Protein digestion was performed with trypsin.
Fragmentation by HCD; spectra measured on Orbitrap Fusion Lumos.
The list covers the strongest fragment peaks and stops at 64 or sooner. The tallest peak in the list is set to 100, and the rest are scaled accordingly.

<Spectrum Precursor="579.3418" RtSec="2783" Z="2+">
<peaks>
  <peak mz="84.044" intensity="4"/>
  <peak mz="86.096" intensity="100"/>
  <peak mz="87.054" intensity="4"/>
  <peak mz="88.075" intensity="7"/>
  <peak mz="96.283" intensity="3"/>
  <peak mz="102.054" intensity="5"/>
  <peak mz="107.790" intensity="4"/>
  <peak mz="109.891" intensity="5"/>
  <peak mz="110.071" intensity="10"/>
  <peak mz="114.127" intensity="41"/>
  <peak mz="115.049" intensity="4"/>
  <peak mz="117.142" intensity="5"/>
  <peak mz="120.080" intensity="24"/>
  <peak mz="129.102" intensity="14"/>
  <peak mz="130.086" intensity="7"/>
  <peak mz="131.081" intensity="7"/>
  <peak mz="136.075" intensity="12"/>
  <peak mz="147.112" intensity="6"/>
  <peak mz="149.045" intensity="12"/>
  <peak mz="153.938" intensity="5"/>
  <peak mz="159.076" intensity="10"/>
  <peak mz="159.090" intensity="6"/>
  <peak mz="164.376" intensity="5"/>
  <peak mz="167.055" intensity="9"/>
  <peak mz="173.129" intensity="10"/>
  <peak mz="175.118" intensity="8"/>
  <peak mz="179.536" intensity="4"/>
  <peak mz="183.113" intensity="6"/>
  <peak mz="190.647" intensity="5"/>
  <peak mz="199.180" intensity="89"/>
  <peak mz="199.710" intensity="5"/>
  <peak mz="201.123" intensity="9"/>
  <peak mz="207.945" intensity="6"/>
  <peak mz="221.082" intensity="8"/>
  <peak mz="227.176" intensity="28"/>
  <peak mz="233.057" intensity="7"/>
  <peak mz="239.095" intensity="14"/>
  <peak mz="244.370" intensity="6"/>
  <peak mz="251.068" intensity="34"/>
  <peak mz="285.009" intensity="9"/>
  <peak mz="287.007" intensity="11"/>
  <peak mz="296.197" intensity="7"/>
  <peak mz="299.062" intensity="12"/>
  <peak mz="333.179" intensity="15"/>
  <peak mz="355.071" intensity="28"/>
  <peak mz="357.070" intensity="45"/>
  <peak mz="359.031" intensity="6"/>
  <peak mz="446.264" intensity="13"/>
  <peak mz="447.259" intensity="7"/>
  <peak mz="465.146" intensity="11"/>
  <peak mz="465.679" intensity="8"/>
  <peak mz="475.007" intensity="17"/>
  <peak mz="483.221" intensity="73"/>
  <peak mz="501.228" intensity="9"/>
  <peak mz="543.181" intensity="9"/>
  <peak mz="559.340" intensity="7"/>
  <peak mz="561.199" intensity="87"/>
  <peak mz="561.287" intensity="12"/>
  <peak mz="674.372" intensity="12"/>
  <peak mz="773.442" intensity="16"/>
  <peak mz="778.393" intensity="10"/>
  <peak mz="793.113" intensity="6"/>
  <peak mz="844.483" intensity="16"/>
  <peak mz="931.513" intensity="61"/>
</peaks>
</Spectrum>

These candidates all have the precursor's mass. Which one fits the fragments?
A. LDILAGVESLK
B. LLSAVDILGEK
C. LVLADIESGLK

Chosen: B (LLSAVDILGEK). Series b and y, matched ions: 1 for A, 9 for B and 1 for C.

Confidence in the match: 99%
What each peak is: imm E-H2O at 84.044 | imm L/I at 86.096 | imm E at 102.054 | y1-H2O at 129.102 | y1-NH3 at 130.086 | y1 at 147.112 | a2 at 199.180 | b2 at 227.176 | b3-H2O at 296.197 | y3 at 333.179 | y4 at 446.264 | y5 at 559.340 | y6 at 674.372 | y7 at 773.442 | y8 at 844.483 | y9 at 931.513